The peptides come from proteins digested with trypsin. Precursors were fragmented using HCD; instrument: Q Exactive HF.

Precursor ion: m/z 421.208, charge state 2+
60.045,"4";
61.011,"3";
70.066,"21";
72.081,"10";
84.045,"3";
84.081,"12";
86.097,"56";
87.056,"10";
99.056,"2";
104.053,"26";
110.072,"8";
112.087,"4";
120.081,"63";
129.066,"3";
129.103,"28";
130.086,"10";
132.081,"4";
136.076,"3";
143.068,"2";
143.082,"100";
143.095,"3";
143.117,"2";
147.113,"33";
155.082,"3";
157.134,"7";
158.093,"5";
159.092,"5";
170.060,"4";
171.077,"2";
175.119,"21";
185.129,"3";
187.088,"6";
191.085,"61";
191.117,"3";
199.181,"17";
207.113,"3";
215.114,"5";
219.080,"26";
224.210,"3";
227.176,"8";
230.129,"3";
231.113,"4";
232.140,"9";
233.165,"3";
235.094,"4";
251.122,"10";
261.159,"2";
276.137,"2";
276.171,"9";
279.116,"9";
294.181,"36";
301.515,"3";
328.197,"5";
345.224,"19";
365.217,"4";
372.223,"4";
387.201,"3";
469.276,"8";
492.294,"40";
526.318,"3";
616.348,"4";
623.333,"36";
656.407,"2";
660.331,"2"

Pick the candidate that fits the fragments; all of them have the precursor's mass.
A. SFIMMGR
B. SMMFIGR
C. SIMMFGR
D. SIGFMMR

It's B: SMMFIGR. Count the b and y ions that match: 2 for A, 6 for B, 2 for C and 1 for D.

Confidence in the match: confident
Fragment matches: 120.08 (immonium F); 191.09 (a2); 86.10 (immonium L/I); 492.29 (y4); 623.33 (y5); 219.08 (b2); 104.05 (immonium M); 175.12 (y1); 345.22 (y3); 251.12 (internal MF-CO); 279.12 (internal MF); 232.14 (y2); 215.11 (y2-NH3); 158.09 (y1-NH3); 328.20 (y3-NH3); 112.09 (immonium R-NH3); 60.05 (a1); 233.17 (internal FI-CO); 261.16 (internal FI)